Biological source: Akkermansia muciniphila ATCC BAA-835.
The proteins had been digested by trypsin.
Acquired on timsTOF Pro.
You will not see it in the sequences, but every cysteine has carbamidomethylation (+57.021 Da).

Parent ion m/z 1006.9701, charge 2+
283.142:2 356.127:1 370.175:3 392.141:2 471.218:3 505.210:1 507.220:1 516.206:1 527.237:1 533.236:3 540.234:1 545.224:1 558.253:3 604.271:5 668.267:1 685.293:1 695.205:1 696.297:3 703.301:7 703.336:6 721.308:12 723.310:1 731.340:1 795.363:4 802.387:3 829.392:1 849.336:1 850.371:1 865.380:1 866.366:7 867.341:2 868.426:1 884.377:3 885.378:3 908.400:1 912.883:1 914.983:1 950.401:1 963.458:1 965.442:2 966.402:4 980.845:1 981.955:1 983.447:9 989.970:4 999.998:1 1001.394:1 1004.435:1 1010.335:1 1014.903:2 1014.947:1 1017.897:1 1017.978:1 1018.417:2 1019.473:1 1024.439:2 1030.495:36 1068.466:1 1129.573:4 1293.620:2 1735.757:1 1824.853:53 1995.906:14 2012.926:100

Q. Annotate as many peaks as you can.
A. PAN internal (283.142); PANS internal (370.175); b5 (471.218); PANSY internal (533.236); b6-H2O (540.234); b6 (558.253); y5 (604.271); PANSYY internal (696.297); b7-H2O (703.301); y6 (703.336); b7 (721.308); b8-H2O (866.366); b8-NH3 (867.341); b8 (884.377); b8 isotope (885.378); y17^2 (963.458); b9-H2O (965.442); b9 (983.447); y9 (1030.495); y10 (1129.573); y16 (1824.853); parent (2012.926)

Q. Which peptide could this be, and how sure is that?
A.
- STPANSYYVPMVVEQDGR | 0.99

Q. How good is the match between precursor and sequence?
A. The error is -2.6 ppm, given a calculated m/z of 1006.9727.

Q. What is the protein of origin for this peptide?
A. ATP-dependent Clp protease proteolytic subunit (clpP, B2UQZ2), residues 9 to 26.